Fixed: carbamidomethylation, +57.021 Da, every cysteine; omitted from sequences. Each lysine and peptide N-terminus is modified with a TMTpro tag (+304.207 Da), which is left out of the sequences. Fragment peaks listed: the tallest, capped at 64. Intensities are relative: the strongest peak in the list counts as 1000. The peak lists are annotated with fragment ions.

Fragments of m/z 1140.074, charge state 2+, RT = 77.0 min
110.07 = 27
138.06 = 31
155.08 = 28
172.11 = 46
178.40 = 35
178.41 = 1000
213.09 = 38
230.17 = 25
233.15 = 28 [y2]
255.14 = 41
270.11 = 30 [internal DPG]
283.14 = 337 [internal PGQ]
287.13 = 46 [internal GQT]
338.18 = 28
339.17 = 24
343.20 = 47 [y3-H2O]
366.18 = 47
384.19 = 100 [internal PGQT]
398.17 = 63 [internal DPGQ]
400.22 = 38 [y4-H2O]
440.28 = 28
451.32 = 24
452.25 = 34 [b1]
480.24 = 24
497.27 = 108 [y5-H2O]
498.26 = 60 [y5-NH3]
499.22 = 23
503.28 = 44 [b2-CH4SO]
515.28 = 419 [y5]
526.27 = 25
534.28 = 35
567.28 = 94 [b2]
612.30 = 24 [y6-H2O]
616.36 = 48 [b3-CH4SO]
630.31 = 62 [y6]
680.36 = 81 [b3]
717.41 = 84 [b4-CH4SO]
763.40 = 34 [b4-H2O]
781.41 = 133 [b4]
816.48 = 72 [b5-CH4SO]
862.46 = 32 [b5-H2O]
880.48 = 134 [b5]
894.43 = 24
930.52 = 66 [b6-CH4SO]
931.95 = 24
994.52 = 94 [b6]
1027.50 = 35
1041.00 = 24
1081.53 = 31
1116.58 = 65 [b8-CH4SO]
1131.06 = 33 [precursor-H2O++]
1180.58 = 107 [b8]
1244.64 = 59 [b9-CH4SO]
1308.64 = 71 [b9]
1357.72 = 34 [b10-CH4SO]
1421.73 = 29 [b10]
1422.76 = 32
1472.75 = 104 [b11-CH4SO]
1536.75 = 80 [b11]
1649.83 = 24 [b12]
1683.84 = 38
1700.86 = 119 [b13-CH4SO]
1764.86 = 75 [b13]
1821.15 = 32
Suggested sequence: M(+15.99)DLTVNGEQLDLDPGQTL
Chance of being right: 0.99
Modified residues: oxidation on M1; Calculated mass: 2278.1323 Da; Bond coverage: 13 of 17; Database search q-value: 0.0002; Protein's organism: Homo sapiens; Measured neutral mass: 2278.133 Da; Cleavage: one end was not made by the enzyme

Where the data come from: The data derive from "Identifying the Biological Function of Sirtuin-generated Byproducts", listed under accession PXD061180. Source species: Homo sapiens. Conditions of this sample: strain: HCT116; material: cell lysate; extract: soluble fraction after 48-58 °C heat gradient; multiplexed treatments: water control, O-acetyl-ADP-ribose, ADP-ribose, nicotinamide, NAD, AMP (1 mM each). The sample was digested using trypsin. Peptides were fragmented with HCD and the spectra were recorded on Orbitrap Fusion Lumos.